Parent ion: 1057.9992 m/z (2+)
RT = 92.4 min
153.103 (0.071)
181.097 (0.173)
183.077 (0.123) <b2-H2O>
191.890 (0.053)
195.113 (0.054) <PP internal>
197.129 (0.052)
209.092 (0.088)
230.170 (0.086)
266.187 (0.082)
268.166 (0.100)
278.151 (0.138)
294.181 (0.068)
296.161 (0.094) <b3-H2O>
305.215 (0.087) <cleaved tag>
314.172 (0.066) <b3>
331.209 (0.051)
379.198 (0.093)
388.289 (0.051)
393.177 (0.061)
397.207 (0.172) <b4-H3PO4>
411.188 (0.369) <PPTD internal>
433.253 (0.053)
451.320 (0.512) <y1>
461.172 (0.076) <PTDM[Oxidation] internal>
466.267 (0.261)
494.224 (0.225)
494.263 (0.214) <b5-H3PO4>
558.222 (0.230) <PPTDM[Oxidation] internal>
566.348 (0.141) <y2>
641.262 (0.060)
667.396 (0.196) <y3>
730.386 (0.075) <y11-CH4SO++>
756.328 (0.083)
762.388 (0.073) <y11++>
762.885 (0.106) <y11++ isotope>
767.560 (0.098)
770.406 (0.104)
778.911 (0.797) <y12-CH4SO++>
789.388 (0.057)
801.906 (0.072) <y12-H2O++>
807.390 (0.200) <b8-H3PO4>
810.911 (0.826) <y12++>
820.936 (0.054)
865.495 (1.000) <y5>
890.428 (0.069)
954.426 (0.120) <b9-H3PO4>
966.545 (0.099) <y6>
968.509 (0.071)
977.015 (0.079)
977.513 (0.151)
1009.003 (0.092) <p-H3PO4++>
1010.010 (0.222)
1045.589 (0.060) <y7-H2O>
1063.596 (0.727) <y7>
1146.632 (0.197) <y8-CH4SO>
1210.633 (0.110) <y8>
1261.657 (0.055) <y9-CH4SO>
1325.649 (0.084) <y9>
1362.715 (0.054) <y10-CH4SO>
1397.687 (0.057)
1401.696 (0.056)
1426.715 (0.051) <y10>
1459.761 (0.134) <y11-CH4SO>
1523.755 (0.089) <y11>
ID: [Acetyl]-SALT[Phospho]PPTDM[Oxidation]PTPTTDK[TMTpro]
Est. probability: 75%
Lower-ranked matches: [Acetyl]-S[Phospho]ALTPPTDM[Oxidation]PTPTTDK[TMTpro], 25%
Neutral mass: 2113.984 Da

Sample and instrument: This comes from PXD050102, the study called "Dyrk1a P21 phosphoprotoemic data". Origin (species): Mus musculus. Sample details: material: whole brain; time: postnatal day 21; extract: phosphopeptide immunoaffinity enrichment. The peptides result from digestion with trypsin. Spectra were recorded on Orbitrap Fusion using HCD fragmentation.